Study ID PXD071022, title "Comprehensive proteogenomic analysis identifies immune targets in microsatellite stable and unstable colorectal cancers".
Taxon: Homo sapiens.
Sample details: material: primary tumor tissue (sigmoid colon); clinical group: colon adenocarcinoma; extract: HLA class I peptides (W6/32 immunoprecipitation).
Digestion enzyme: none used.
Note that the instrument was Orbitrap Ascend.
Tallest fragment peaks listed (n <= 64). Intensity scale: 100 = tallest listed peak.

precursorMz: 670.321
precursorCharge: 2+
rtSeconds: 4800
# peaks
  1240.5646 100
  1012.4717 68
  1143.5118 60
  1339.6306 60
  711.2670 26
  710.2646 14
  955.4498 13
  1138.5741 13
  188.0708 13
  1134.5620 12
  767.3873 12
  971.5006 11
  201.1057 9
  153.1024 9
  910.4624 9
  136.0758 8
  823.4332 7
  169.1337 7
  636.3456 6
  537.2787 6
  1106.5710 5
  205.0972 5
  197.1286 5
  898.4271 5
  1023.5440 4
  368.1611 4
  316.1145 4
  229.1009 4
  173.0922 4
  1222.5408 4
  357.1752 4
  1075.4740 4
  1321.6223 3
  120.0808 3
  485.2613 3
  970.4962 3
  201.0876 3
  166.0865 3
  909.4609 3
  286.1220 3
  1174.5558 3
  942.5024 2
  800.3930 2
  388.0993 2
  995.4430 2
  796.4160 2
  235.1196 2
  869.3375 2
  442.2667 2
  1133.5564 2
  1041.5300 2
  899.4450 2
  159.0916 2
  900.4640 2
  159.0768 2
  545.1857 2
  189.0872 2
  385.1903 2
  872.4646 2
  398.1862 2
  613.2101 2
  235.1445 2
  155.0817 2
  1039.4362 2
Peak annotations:
ion	m/z
y1 +F	166.0865
y4 +RQS	537.2787
y5 +V	636.3456
y6 +M	767.3873
y7 +M	898.4271
y8 +G	955.4498
y9 +G	1012.4717
y10 +M	1143.5118
y11 +P	1240.5646
b2 +VP	197.1286
b4 +MG	385.1903
b11	1174.5558
y9-NH3	995.4430
a2	169.1337
p	1339.6306
int PM-CO	201.1057
int PM	229.1009
int PMG	286.1220
immonium F	120.0808
ID: VPMGGMMVRQSF
Assignment confidence: 0.99
Mods: none
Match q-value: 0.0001
Observed mass: 1338.627 Da
Probable co-eluting peptide: AEDLNTRVAYW (2+), giving b2 201.0876, y1 205.0972, b3 316.1145, y2 368.1611, b7 800.3930, y7 909.4609, b9 970.4962, b10 1133.5564